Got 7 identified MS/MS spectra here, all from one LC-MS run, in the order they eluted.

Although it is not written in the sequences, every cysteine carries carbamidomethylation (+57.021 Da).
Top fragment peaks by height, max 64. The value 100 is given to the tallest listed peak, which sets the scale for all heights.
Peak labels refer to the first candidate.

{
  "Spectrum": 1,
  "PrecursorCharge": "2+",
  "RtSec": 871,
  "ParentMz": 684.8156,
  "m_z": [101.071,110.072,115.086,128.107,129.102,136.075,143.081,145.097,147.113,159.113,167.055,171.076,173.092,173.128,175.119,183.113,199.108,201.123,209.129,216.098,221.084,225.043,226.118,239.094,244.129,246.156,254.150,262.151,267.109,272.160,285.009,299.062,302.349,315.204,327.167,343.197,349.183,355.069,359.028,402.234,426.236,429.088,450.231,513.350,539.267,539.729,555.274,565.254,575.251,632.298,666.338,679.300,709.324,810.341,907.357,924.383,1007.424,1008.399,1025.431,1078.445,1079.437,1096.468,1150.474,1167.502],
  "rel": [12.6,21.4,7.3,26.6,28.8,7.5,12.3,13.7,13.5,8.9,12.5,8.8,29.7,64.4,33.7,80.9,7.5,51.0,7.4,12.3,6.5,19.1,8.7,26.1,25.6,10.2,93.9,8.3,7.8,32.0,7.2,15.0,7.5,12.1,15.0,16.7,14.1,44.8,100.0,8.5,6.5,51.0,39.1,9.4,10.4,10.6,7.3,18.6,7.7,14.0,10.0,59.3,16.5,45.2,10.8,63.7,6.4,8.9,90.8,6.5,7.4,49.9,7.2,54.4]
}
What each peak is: 175.12: y1; 262.15: y2; 349.18: y3; 450.23: y4; 565.25: y5; 679.30: y6; 810.34: y7; 924.38: y8; 1025.43: y9; 1096.47: y10; 1167.50: y11; 201.12: b2; 272.16: b3; 343.20: b4; 907.36: y8-17; 1007.42: y9-18; 1008.40: y9-17; 1079.44: y10-17; 539.73: y10-18^2; 1150.47: y11-17; 575.25: y11-18^2; 183.11: b2-18; 254.15: b3-18; 426.24: b5-18; 173.13: a2; 315.20: a4; 115.09: internal-AA-28; 143.08: internal-AA; 145.10: internal-TA-28; 173.09: internal-TA; 216.10: internal-TN; 226.12: internal-TAA-18; 244.13: internal-TAA
Proposed peptides: {"VTAATNMNDTSSR selected as M+1": "99%"}
Modified residues: none; Observed mass: 1367.617 Da (M+1 peak)

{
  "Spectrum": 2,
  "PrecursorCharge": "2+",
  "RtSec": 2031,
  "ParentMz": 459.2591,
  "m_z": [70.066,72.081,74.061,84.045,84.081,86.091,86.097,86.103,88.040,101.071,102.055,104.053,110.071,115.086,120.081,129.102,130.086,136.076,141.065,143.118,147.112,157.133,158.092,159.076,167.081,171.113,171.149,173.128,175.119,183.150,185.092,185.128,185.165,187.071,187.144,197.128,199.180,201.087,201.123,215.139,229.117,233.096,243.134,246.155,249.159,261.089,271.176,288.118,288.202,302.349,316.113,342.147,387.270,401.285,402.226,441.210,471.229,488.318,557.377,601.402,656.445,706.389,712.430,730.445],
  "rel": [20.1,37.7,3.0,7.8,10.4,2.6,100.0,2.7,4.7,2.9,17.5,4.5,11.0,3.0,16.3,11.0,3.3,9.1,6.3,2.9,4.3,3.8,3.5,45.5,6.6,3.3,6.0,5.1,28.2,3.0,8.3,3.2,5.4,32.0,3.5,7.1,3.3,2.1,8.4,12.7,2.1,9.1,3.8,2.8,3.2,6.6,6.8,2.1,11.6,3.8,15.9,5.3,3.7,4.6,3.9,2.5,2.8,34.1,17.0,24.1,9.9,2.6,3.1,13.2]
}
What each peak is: 175.12: y1; 288.20: y2; 401.29: y3; 488.32: y4; 601.40: y5; 730.45: y6; 187.07: b2; 316.11: b3; 158.09: y1-17; 271.18: y2-17; 712.43: y6-18; 88.04: a1; 159.08: a2; 288.12: a3; 173.13: internal-IS-28; 201.09: internal-AE; 201.12: internal-IS; 215.14: internal-EI-28; 243.13: internal-EI; 84.05: E-18 immonium; 86.10: L/I immonium; 102.06: E immonium
Proposed peptides: {"DAEISLLR selected as M+1": "99%"}
Modified residues: none; Protein's organism: Giardia duodenalis; Observed mass: 916.504 Da (M+1 peak)

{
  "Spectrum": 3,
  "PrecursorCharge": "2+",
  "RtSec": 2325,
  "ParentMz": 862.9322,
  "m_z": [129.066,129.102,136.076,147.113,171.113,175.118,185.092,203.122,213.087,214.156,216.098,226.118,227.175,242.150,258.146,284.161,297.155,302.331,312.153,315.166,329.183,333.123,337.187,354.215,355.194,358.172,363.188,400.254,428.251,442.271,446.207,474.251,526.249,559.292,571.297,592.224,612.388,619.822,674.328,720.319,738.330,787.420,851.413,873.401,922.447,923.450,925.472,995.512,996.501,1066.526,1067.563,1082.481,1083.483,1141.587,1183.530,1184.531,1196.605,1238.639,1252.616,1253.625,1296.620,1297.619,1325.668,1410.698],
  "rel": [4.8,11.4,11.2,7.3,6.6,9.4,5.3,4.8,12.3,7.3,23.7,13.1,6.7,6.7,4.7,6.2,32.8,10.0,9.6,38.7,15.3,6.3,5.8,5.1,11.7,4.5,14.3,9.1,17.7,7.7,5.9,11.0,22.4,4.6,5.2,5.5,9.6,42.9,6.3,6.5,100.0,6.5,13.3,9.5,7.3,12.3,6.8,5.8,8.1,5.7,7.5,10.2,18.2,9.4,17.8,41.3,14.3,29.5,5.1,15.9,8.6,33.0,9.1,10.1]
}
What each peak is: 147.11: y1; 363.19: y3; 526.25: y4; 738.33: y6; 851.41: y7; 922.45: y8; 1082.48: y9; 1183.53: y10; 1296.62: y11; 315.17: b3; 428.25: b4; 129.10: y1-18; 258.15: y2-18; 720.32: y6-18; 297.16: b3-18; 400.25: a4; 329.18: internal-SQI; 333.12: internal-TCA; 446.21: internal-LTCA; 592.22: internal-PDYSE; 136.08: Y immonium; 923.45: y8 M+1; 1083.48: y9 M+1; 1184.53: y10 M+1; 1297.62: y11 M+1
Proposed peptides: {"VSQILTCAIPDYSEK selected as M+1": "99%"}
Modified residues: only the fixed ones; Observed mass: 1723.850 Da (M+1 peak)

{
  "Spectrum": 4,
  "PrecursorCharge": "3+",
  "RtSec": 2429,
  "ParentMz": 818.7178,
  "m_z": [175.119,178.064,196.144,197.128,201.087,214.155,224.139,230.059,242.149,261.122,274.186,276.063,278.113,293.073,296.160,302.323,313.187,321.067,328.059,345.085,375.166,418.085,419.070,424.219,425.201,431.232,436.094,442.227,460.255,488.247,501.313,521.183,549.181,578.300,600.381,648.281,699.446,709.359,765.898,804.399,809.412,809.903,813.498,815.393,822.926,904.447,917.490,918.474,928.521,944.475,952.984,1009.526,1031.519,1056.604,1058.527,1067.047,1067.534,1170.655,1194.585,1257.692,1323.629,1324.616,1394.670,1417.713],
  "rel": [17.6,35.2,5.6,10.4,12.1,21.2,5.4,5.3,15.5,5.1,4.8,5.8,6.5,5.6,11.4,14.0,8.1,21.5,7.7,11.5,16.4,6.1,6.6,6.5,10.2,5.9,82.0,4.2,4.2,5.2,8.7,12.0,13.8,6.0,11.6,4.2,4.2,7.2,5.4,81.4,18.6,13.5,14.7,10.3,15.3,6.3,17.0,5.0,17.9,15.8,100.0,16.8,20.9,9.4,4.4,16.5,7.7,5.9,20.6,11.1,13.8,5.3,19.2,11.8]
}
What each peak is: 175.12: y1; 274.19: y2; 501.31: y4; 600.38: y5; 699.45: y6; 813.50: y7; 928.52: y8; 1056.60: y9; 1170.66: y10; 1257.69: y11; 1417.71: y12; 709.36: y12^2; 765.90: y13^2; 822.93: y14^2; 904.45: y15^2; 952.98: y16^2; 1009.53: y17^2; 1067.05: y18^2; 321.07: b2; 436.09: b3; 549.18: b4; 944.48: y16-17^2; 1058.53: y18-17^2; 418.09: b3-18; 293.07: a2; 521.18: a4; 261.12: internal-PY; 276.06: internal-CD; 278.11: internal-YN; 313.19: internal-NVV; 375.17: internal-PYN; 488.25: internal-LPYN; 648.28: internal-PYNLC
Proposed peptides: {"CCDLPYNLCSNKDNVVNIVR selected as M+1": "99%"}
Modified residues: only the fixed ones; Protein's organism: Giardia duodenalis; Observed mass: 2453.132 Da (M+1 peak)

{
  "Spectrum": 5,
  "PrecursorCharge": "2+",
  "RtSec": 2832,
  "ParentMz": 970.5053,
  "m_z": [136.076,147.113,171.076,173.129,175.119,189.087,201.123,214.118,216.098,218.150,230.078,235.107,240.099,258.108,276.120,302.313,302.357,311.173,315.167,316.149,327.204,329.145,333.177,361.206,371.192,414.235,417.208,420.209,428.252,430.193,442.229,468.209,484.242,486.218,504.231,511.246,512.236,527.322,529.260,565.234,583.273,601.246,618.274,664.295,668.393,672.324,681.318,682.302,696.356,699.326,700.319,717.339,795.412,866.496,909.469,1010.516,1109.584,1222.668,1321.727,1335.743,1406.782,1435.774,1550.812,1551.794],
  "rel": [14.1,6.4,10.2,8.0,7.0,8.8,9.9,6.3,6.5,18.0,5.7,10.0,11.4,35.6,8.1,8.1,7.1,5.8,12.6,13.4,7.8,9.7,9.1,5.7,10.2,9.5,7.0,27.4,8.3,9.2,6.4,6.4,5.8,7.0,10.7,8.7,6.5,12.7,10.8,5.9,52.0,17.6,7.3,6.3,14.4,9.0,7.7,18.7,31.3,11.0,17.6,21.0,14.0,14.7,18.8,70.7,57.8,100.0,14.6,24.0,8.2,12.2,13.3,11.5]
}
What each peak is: 147.11: y1; 218.15: y2; 333.18: y3; 420.21: y4; 583.27: y5; 696.36: y6; 909.47: y8; 1010.52: y9; 1109.58: y10; 1222.67: y11; 1321.73: y12; 1435.77: y13; 1550.81: y14; 189.09: b2; 276.12: b3; 504.23: b5; 618.27: b6; 717.34: b7; 201.12: y2-17; 315.17: y3-18; 316.15: y3-17; 171.08: b2-18; 258.11: b3-18; 371.19: b4-18; 486.22: b5-18; 601.25: b6-17; 699.33: b7-18; 700.32: b7-17; 214.12: internal-NV; 216.10: internal-TN; 230.08: internal-DN; 327.20: internal-NVL; 329.15: internal-DNV; 414.24: internal-VTNV; 428.25: internal-LVTN; 430.19: internal-SLDN; 442.23: internal-LDNV; 136.08: Y immonium
Proposed peptides: {"STSLDNVLVTNVIYSDAK selected as M+1": "99%"}
Modified residues: none; Observed mass: 1938.996 Da (M+1 peak)

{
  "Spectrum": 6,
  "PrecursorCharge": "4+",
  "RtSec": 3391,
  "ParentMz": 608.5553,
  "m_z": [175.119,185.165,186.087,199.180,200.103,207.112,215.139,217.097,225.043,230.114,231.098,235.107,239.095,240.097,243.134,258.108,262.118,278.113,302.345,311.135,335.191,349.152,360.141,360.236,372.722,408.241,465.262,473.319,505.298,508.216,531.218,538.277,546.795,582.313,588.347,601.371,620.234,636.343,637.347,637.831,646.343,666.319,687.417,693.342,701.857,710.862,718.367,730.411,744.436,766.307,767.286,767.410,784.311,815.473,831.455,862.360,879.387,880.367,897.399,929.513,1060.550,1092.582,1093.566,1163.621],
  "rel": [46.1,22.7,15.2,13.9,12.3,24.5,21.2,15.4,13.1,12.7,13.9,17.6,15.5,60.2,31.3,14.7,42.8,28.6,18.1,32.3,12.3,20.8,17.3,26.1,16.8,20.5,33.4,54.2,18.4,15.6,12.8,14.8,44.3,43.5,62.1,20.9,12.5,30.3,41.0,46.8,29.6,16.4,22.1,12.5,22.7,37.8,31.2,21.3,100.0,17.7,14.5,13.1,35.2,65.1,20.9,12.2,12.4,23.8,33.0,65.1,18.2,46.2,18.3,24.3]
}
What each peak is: 175.12: y1; 360.24: y3; 473.32: y4; 588.35: y5; 687.42: y6; 744.44: y7; 372.72: y7^2; 815.47: y8; 408.24: y8^2; 929.51: y9; 465.26: y9^2; 1092.58: y10; 546.80: y10^2; 1163.62: y11; 582.31: y11^2; 646.34: y12^2; 710.86: y13^2; 767.41: y14^2; 262.12: b2; 784.31: b6; 897.40: b7; 538.28: y10-17^2; 637.83: y12-17^2; 701.86: y13-18^2; 508.22: b4-18; 766.31: b6-18; 767.29: b6-17; 879.39: b7-18; 880.37: b7-17; 186.09: internal-NA; 200.10: internal-QA; 207.11: internal-AY-28; 215.14: internal-EL-28; 230.11: internal-EQ-28; 231.10: internal-TE; 235.11: internal-AY; 240.10: internal-EQ-18; 243.13: internal-EL; 258.11: internal-EQ; 278.11: internal-NY; 349.15: internal-AYN; 360.14: internal-TEE
Proposed peptides: {"FNYTEELLEQAYNAGVDLGKR selected as M+1": "99%"}
Modified residues: none; Observed mass: 2430.192 Da (M+1 peak)

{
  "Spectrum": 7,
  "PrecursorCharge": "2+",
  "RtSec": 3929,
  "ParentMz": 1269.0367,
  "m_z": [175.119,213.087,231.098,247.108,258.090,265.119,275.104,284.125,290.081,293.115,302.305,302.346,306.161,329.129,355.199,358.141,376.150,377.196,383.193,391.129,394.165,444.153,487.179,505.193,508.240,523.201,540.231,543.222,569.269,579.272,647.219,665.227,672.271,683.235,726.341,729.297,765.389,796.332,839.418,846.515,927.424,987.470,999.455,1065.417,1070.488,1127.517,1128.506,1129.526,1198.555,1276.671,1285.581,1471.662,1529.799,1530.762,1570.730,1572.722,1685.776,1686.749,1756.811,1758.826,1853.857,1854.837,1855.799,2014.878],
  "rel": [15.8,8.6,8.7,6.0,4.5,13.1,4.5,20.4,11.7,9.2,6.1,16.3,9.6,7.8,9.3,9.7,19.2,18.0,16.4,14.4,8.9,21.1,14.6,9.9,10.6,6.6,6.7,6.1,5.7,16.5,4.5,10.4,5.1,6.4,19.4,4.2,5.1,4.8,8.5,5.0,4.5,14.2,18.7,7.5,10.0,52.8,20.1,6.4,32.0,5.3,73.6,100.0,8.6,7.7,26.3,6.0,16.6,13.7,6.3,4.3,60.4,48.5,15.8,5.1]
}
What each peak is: 175.12: y1; 306.16: y2; 377.20: y3; 508.24: y4; 579.27: y5; 726.34: y6; 839.42: y7; 999.46: y8; 1070.49: y9; 1127.52: y10; 1198.56: y11; 1285.58: y12; 1471.66: y13; 1570.73: y14; 1685.78: y15; 1756.81: y16; 1853.86: y17; 927.42: y17^2; 293.12: b2; 394.17: b3; 523.20: b4; 683.24: b5; 1065.42: b9; 275.10: b2-18; 376.15: b3-18; 505.19: b4-18; 665.23: b5-18; 265.12: a2; 213.09: internal-TE-18; 231.10: internal-TE; 258.09: internal-CP; 284.13: internal-PAD; 290.08: internal-EC; 329.13: internal-CPA; 383.19: internal-PADV; 391.13: internal-TEC; 444.15: internal-CPAD; 569.27: internal-PADVW
Proposed peptides: {"EYTECPADVWSAGACIFAMAMR selected as M+1": "99%"}
Modified residues: only the fixed ones; Protein's organism: Giardia duodenalis; Observed mass: 2536.059 Da (M+1 peak)

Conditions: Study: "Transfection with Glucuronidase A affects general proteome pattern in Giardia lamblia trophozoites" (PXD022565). The sample was prepared from Giardia duodenalis assemblage B. The study tests how stable transfection with a plasmid expressing a foreign gene (E. coli glucuronidase A, GusA, with a puromycin resistance marker) changes the whole proteome of Giardia lamblia WBC6 trophozoites. Untransfected and GusA-transfected trophozoites were compared by label-free shotgun proteomics with three biological replicates each and three repeat injections. Conditions of this sample: strain: WBC6; material: trophozoites; genotype: wild type (untransfected); medium: modified TYI-S-33. Proteins were proteolysed with trypsin. MS2 spectra: HCD, acquired on Q Exactive HF.